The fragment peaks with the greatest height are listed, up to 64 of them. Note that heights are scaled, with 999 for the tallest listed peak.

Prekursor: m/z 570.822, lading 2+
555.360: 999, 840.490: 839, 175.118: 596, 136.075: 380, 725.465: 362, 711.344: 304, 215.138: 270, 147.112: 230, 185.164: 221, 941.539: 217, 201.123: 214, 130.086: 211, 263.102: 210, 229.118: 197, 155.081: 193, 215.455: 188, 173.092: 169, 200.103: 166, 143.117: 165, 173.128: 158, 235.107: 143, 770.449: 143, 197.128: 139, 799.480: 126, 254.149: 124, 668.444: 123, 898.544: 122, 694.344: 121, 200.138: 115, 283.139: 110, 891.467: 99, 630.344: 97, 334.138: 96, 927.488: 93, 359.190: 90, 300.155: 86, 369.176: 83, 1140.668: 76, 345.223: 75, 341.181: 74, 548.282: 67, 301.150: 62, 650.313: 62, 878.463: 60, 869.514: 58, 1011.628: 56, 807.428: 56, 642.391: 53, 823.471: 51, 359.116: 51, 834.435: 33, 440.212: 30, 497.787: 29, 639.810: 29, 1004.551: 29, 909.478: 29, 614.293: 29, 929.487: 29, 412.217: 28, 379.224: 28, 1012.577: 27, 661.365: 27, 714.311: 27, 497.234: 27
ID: AGATDGLPLAVR (very high)
Modified residues: none
Molecular formula: C49H85N15O16
Calculated mass: 1139.6299 Da
Bond coverage: 8 of 11
Measured neutral mass: 1139.629 Da
Fragment ions:
555.360: 999 (y5), 840.490: 839 (y8), 175.118: 596 (y1), 136.075: 380 (?), 725.465: 362 (y7), 711.344: 304 (?), 215.138: 270 (?), 147.112: 230 (?), 185.164: 221 (?), 941.539: 217 (y9), 201.123: 214 (?), 130.086: 211 (?), 263.102: 210 (?), 229.118: 197 (?), 155.081: 193 (?), 215.455: 188 (?), 173.092: 169 (?), 200.103: 166 (b3), 143.117: 165 (?), 173.128: 158 (?), 235.107: 143 (?), 770.449: 143 (?), 197.128: 139 (?), 799.480: 126 (?), 254.149: 124 (?), 668.444: 123 (y6), 898.544: 122 (?), 694.344: 121 (?), 200.138: 115 (?), 283.139: 110 (b4-H2O), 891.467: 99 (?), 630.344: 97 (?), 334.138: 96 (?), 927.488: 93 (?), 359.190: 90 (?), 300.155: 86 (?), 369.176: 83 (?), 1140.668: 76 (?), 345.223: 75 (y3), 341.181: 74 (?), 548.282: 67 (?), 301.150: 62 (b4), 650.313: 62 (?), 878.463: 60 (?), 869.514: 58 (?), 1011.628: 56 (?), 807.428: 56 (?), 642.391: 53 (?), 823.471: 51 (y8-NH3), 359.116: 51 (?), 834.435: 33 (?), 440.212: 30 (?), 497.787: 29 (y10-H2O^2+), 639.810: 29 (?), 1004.551: 29 (?), 909.478: 29 (?), 614.293: 29 (?), 929.487: 29 (?), 412.217: 28 (?), 379.224: 28 (?), 1012.577: 27 (y10), 661.365: 27 (?), 714.311: 27 (?), 497.234: 27 (?)

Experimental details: The sample: organism: Homo sapiens (ancient); material: dental calculus; extract: demineralized, SP3 protein extraction. enzyme=trypsin. The instrument in this experiment was Q Exactive.